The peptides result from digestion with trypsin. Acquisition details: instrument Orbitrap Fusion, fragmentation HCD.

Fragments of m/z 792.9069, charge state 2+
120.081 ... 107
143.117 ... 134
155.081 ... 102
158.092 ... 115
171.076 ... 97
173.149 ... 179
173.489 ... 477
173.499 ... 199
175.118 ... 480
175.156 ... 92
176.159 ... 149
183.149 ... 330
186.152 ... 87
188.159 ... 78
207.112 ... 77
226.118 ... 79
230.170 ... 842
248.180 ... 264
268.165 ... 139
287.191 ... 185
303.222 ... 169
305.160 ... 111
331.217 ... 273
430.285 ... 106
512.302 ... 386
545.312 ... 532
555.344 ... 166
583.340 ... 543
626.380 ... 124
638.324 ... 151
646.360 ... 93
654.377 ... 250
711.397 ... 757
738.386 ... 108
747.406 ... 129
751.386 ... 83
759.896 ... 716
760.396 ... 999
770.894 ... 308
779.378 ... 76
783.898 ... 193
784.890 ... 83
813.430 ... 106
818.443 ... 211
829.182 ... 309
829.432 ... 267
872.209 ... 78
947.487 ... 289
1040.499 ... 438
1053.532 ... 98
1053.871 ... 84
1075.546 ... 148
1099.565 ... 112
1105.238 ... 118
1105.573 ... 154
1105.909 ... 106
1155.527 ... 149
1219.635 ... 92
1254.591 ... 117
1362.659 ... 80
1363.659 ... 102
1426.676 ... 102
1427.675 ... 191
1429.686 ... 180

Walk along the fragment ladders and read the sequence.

The uncharged mass of the precursor at m/z 792.9069 (2+) is 1583.799 Da.

y ladder as read from the C-terminus, with water plus a proton (19.018) as the base:
y1 175.118: +156.100 = R
y 638.324: +463.206 = an unread stretch
y 1040.499: +402.175 = an unread stretch
y 1155.527: +115.028 = D
y 1254.591: +99.064 = V
Last y -> MH+ (whole peptide): 330.22 = T with the terminal +229.16

b series (read from the N-terminus; start 1.007, a proton):
b1 331.217: +330.210 = T with the terminal +229.16
b2 430.285: +99.068 = V
b3 545.312: +115.027 = D
b4 646.360: +101.048 = T
b5 747.406: +101.046 = T
b6 818.443: +71.037 = A
b7 947.487: +129.044 = E
b8 1075.546: +128.059 = Q

Between the cleavages of b 1075.546 and y 175.118, by the precursor mass: 335.15 = an unread stretch

Together the steps give (+229.16)-TVDTTAEQ[gap 335.15]R, with each open stretch written as its mass.

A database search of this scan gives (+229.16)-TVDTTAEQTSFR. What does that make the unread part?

335.15 = TSF (calculated 335.148)
The whole peptide comes to 1583.799 Da, against 1583.799 measured.

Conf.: firm, 99%
Fragment matches:
ion	m/z
whole tag	230.170
b3	545.312
y1	175.118
y9	1040.499
b7	947.487
b1	331.217
b6	818.443
prec-H2O 2+	783.898
a1	303.222
y5	638.324
y10	1155.527
b8	1075.546
b5	747.406
y11	1254.591
y1-NH3	158.092
y2-NH3	305.160
Imm-F	120.081
b2	430.285
b4	646.360